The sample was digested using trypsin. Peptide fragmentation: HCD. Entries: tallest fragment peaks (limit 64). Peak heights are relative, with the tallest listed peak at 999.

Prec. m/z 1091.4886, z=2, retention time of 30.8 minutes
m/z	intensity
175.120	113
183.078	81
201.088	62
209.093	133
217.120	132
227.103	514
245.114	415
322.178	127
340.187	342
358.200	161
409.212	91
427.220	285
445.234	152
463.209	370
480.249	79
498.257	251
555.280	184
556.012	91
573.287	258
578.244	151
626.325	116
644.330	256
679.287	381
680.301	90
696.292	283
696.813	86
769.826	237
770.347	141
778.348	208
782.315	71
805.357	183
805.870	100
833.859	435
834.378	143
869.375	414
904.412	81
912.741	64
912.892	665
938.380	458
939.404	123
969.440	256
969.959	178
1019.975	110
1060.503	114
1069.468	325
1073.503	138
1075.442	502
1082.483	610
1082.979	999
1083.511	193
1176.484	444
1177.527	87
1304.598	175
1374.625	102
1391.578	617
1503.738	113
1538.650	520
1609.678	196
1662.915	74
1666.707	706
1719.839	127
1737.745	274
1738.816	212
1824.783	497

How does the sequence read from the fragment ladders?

Precursor m/z 1091.4886, charge 2+, neutral mass 2180.963 Da.

y ions in order from the C-terminus, measured from water plus a proton (19.018):
y1 175.120: +156.102 = R
y3 463.209: +288.089 = a gap (could be C(+57.02) + Q, in either order)
y4 578.244: +115.035 = D
y5 679.287: +101.043 = T
y6 778.348: +99.061 = V
y7 938.380: +160.032 = C(+57.02)
y8 1075.442: +137.062 = H
y9 1176.484: +101.042 = T
y11 1391.578: +215.094 = a gap (could be N + T, or Q + S, in either order)
y12 1538.650: +147.072 = F
y13 1609.678: +71.028 = A
y14 1666.707: +57.029 = G
y15 1737.745: +71.038 = A
y16 1824.783: +87.038 = S
Final y -> MH+: 357.19 = a stretch of undetermined residues

Series: b; read from: N-terminus; start: a proton (1.007):
b2 245.114: +244.107 = a gap (could be F + P, or L/I + M, or M(+15.99) + P, in either order)
b3 358.200: +113.086 = L/I
b4 445.234: +87.034 = S
b(n) 573.287: +128.053 = a gap (could be Q, or A + G, in either order)
b(n) 644.330: +71.043 = A

So far the sequence reads [244.107 Da]LSAGAF[215.094 Da]THC[+57.0215]VTD[288.089 Da]R, with masses in place of the unread parts. Read L as L or I.

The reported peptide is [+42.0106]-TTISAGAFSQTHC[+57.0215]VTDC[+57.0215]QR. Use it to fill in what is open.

[+42.0106]-TT accounts for the 244.107 gap (calc. 244.106).
SQ accounts for the 215.094 gap (calc. 215.091).
C[+57.0215]Q accounts for the 288.089 gap (calc. 288.089).
Calculated mass 2180.958 Da; observed 2180.963 Da.

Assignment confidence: almost certain, 99%
What each peak is:
p-NH3++: 1082.979
y14: 1666.707
y16++: 912.892
y11: 1391.578
p-H2O++: 1082.483
y12: 1538.650
b2-H2O: 227.103
y8: 1075.442
y16: 1824.783
y7: 938.380
y9: 1176.484
y14++: 833.859
b2: 245.114
y15++: 869.375
y5: 679.287
y3: 463.209
b3-H2O: 340.187
b4-H2O: 427.220
y11++: 696.292
y15: 1737.745
b6: 573.287
b7: 644.330
y17++: 969.440
b5-H2O: 498.257
y12++: 769.826
y6: 778.348
y13: 1609.678
b6-H2O: 555.280
y13++: 805.357
b3: 358.200
b4: 445.234
y4: 578.244
a2: 217.120
b7-H2O: 626.325
y1: 175.120
y18++: 1019.975